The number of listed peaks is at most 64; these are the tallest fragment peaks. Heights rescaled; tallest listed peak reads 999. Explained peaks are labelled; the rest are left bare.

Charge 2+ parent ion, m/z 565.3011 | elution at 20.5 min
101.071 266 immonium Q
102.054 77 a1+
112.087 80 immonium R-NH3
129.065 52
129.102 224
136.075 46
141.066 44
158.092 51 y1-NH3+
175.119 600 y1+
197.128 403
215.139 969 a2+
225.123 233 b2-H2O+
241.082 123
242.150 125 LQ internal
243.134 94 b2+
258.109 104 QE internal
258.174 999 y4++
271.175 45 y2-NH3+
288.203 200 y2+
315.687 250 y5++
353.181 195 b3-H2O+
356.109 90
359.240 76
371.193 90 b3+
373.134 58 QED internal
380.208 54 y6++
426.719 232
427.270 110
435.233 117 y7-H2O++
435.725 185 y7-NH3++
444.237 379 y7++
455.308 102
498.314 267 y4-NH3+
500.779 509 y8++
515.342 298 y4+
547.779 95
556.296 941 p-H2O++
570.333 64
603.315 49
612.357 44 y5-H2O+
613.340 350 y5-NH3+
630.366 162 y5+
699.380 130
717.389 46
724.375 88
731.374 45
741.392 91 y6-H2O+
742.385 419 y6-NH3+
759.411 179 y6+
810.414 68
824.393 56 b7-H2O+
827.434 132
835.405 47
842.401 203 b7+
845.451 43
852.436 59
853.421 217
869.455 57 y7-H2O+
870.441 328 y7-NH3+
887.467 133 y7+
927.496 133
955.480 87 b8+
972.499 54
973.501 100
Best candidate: ELQEDARIR
Conf.: secure, 99%
Other possibilities: nothing close
Elemental formula: C46H80N16O17; Monoisotopic mass: 1128.5887 Da; Share of listed intensity explained: 76%; Cleavages seen: 7 of 8; Order not fixed by the main ion series: A6-R7

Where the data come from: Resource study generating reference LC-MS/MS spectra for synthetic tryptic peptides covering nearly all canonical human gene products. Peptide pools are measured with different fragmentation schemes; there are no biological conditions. Sample conditions: run type: standard. The fragments were produced by HCD. No biological sample was used; the peptides were synthesised.